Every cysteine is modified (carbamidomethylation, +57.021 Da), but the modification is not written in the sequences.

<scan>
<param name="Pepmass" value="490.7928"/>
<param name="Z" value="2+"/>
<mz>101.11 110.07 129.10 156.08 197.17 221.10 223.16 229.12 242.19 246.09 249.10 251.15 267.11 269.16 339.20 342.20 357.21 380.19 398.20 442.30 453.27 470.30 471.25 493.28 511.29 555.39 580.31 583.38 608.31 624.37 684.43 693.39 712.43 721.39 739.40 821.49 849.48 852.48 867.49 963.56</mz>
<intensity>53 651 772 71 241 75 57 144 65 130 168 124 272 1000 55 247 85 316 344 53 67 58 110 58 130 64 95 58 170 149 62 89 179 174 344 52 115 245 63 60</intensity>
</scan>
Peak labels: 269.16 y2 | 398.20 y3 | 511.29 y4 | 624.37 y5 | 739.40 y6 | 852.48 y7 | 242.19 b2 | 357.21 b3 | 470.30 b4 | 583.38 b5 | 712.43 b6 | 849.48 b7 | 251.15 y2-H2O | 380.19 y3-H2O | 493.28 y4-H2O | 721.39 y6-H2O | 339.20 b3-H2O | 453.27 b4-NH3 | 101.11 a1 | 442.30 a4 | 555.39 a5 | 684.43 a6 | 821.49 a7 | 229.12 int. LD | 249.10 int. EH-H2O | 267.11 int. EH | 342.20 int. LDL | 471.25 int. DLIE | 110.07 imm(H)
Interpretation: KLDLIEHL
Assignment confidence: firm
Bonds covered: 7 of 7 | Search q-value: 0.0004 | Measured neutral mass: 979.571 Da

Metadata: The sample derives from Caenorhabditis elegans. Conditions of this sample: strain: syp-4::ha(ie29); gfp::cosa-1(meIs8); genotype: HA-tagged SYP-4, GFP-tagged COSA-1; material: meiotic nuclei from germline; time: young adult (48 hours after L1); medium: peptone-enriched nematode growth medium with E. coli OP50; treatment: bait: anti-HA antibody (SYP-4::HA); extract: anti-HA immunoprecipitation, in-gel digestion. enzyme=chymotrypsin.